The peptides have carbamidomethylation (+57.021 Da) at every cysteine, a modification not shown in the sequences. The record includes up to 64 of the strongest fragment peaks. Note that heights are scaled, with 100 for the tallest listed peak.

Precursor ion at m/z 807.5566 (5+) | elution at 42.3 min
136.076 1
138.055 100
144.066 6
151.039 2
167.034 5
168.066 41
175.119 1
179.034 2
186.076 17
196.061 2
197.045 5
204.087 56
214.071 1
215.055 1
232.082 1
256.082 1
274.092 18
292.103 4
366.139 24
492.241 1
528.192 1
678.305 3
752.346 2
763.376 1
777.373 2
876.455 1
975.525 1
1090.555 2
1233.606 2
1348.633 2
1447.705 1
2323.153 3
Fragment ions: none made
Peptide call: no confident match
Neutral mass: 4032.747 Da

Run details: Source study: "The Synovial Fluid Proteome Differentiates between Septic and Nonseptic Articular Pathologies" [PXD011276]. Source organism: Equus caballus. Digestion of the proteins employed trypsin. Instrument = Q Exactive.